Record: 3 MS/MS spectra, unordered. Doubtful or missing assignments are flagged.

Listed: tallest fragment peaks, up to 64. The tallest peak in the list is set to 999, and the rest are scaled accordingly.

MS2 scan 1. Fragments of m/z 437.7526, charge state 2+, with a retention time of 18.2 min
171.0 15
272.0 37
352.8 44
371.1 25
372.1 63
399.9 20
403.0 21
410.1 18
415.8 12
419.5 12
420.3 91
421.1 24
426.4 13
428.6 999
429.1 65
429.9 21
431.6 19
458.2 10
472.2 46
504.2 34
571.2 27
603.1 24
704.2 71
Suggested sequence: none found

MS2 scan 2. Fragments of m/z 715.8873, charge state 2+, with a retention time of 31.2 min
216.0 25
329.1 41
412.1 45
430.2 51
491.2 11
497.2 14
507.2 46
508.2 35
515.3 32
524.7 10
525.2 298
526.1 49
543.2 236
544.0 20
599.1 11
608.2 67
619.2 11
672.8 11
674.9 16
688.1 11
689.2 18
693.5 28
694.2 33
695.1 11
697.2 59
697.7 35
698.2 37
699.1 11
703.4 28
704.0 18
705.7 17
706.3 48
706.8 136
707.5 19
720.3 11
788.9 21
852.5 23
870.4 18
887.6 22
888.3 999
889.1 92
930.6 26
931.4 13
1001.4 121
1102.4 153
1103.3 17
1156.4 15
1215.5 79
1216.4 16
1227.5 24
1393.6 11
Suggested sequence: SQLTLPATQCLAGK
P(correct): 0.99
Runners-up: nothing close
Matched intensity: 78%
Residues whose order the peaks leave open: S1-Q2, P6-T8, Q9-A12, G13-K14
Fragment matches: 888.3 -> y_9 | 525.2 -> b_5-H2O | 543.2 -> b_5 | 1102.4 -> y_11 | 706.8 -> parent-H2O++ | 1001.4 -> y_10 | 889.1 -> y_9 iso1 | 1215.5 -> y_12 | 608.2 -> y_12++ | 430.2 -> b_4 | 412.1 -> b_4-H2O | 329.1 -> b_3 | 694.2 -> b_7-NH3 | 515.3 -> a_5 | 216.0 -> b_2 | 1227.5 -> b_12 | 544.0 -> b_5 iso1 | 1103.3 -> y_11 iso1 | 1216.4 -> y_12 iso1 | 619.2 -> y_6 | 695.1 -> b_7-NH3 iso1

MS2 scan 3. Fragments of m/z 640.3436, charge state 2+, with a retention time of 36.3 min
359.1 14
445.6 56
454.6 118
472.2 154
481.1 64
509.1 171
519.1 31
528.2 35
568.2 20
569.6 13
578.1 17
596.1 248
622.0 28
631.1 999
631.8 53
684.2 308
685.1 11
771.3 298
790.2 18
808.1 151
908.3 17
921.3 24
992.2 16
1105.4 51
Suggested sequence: KTELFCQALAR
P(correct): 0.30
Runners-up: nothing close
Fragment matches: 631.1 -> parent-H2O++ | 509.1 -> b_9-NH3++ or b_9-H2O++ | 472.2 -> b_4 | 808.1 -> y_7 | 1105.4 -> b_10

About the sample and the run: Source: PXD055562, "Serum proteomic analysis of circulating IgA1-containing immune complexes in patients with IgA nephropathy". Sample origin: Homo sapiens. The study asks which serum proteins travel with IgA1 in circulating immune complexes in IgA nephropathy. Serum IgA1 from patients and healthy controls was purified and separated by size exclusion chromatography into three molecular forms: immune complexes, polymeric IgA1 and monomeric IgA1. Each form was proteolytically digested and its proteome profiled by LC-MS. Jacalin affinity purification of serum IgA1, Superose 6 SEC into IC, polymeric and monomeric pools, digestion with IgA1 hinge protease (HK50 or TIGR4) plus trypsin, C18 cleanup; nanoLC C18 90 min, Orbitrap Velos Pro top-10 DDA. The proteins underwent trypsin digestion. Spectra from LTQ Orbitrap Velos. Fragment masses are of low resolution, good to about 0.5 m/z.